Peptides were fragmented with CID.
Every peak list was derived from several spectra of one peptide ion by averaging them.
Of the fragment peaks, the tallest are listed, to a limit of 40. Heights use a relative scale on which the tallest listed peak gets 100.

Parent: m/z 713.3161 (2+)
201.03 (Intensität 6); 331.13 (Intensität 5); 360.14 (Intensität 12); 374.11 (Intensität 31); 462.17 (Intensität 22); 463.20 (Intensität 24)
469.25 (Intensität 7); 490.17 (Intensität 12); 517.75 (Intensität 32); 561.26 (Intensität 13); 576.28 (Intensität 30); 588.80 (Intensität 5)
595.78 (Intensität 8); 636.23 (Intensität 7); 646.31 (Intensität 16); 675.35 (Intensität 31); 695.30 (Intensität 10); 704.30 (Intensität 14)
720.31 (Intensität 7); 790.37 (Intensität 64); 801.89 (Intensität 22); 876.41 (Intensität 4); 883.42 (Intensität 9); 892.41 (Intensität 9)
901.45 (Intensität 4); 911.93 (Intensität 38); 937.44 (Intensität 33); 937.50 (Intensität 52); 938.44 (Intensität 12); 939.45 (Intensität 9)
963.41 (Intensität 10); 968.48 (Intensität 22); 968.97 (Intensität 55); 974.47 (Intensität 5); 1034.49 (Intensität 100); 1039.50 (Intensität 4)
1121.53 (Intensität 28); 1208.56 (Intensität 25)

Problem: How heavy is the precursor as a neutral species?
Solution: Using (m/z − 1.00728) × 2, the mass is 1424.618 Da.

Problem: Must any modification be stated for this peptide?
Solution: Yes, it carries carbamidomethylation on C2 and carbamidomethylation on C10.

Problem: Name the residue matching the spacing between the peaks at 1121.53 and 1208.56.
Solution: The observed gap, 87.03, agrees with the residue mass of serine (S), 87.03.

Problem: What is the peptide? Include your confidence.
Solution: GC(+57.02)SSPFDVIC(+57.02)QR - 99%

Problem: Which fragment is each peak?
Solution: 360.14 (internal PFD), 374.11 (b4-H2O), 463.20 (y3), 517.75 (y8^2), 561.26 (y9^2), 576.28 (y4), 595.78 (y10-H2O^2), 636.23 (b6), 675.35 (y5), 704.30 (precursor-H2O^2), 790.37 (y6), 937.44 (y7), 938.44 (y7+i), 939.45 (y7+2i), 963.41 (b9), 1034.49 (y8), 1121.53 (y9), 1208.56 (y10)